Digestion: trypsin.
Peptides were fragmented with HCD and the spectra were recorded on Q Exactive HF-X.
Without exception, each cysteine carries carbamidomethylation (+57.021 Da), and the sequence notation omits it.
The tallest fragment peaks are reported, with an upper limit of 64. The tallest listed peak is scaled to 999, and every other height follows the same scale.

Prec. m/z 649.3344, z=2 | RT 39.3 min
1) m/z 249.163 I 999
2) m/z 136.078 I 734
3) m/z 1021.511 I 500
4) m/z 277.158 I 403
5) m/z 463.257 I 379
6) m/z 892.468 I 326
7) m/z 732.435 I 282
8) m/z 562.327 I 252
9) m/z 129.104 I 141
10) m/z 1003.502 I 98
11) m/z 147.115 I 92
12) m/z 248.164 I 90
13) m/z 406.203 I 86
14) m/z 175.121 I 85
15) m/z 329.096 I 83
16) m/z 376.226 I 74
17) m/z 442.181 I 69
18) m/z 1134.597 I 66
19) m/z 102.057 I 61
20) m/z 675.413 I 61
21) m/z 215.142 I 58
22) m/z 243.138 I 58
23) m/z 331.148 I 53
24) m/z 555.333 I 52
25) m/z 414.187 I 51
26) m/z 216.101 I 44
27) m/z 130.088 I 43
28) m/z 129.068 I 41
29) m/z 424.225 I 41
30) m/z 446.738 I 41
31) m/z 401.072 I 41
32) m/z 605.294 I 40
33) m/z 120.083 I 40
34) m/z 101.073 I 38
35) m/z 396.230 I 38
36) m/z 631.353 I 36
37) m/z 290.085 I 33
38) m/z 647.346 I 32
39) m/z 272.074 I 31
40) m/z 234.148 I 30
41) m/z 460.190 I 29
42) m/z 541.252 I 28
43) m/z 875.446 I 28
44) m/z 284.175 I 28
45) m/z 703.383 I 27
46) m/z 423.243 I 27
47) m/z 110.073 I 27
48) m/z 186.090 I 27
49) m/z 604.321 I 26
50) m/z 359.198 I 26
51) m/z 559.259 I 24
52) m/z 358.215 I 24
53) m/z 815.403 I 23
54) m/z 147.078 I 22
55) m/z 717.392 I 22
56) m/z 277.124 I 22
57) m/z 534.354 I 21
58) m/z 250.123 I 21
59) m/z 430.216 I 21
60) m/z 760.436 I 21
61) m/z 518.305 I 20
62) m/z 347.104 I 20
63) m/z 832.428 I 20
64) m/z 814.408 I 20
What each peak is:
147.115: y1
248.164: y2
376.226: y3
463.257: y4
562.327: y5
675.413: y6
732.435: y7
892.468: y8
446.738: y8 2+
1021.511: y9
1134.597: y10
277.158: b2
406.203: b3
129.104: y1-H2O
130.088: y1-NH3
358.215: y3-H2O
359.198: y3-NH3
875.446: y8-NH3
1003.502: y9-H2O
249.163: a2
215.142: internal-LE-CO
216.101: internal-SQ
243.138: internal-LE
272.074: internal-EC-H2O
290.085: internal-EC
331.148: internal-CGL
430.216: internal-CGLV
460.190: internal-LECG
101.073: imm. Q
102.057: imm. E
136.078: imm. Y
Match: YLECGLVSQTK
Conf.: confident
Chemical formula: C56H92N14O19S
Precursor mass error: +12.2 ppm
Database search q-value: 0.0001
Protein's organism: Carnobacterium maltaromaticum
Measured neutral mass: 1296.654 Da
Residues whose order the peaks leave open: none
Likely co-fragmented peptide: KFEQAVEAGSENVASLHK/3 at m/z 648.68, with y2 284.175, y5 555.333, b5 604.321, b6 703.383, b7 832.428